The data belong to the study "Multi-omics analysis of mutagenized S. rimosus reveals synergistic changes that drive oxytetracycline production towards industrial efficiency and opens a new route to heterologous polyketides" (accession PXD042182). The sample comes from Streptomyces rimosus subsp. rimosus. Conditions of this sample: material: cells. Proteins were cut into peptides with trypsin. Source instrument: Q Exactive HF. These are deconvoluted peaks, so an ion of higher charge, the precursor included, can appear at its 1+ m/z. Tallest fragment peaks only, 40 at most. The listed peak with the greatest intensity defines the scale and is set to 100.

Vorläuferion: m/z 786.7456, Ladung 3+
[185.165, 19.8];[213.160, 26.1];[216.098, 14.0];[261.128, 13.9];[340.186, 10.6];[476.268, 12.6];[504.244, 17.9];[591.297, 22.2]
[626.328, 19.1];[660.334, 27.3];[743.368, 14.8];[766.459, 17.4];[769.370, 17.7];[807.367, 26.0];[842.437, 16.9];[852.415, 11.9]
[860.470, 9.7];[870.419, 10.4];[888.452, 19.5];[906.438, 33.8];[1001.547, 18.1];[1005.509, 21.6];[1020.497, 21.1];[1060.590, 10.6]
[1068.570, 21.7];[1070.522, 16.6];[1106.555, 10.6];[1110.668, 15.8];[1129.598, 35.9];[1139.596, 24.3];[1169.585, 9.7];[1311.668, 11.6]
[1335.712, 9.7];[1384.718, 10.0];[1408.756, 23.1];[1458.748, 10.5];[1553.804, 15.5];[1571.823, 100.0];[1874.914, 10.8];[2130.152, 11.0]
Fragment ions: 504.244 [y4+], 660.334 [y6+ +GV], 807.367 [y7+ +M[+15.9949]], 906.438 [y8+ +V], 1005.509 [y9+ +V], 1106.555 [y10+ +T], 1874.914 [y17+], 213.160 [b2+ +VL], 1139.596 [b11+], 743.368 [y7-CH4SO+], 842.437 [y8-CH4SO+], 1335.712 [b13-H2O+], 185.165 [a2+]
Call: VLISAPAKDEDITVVM[+15.9949]GVNQDK
How sure: 0.90
Competing matches: none close
Formula: C101H172N26O36S
Error: +0.1 ppm
Backbone bonds with an ion: 9 of 21
Residues whose order the peaks leave open: V1-L2, I3-A5, P6-D11, G17-V18, N19-K22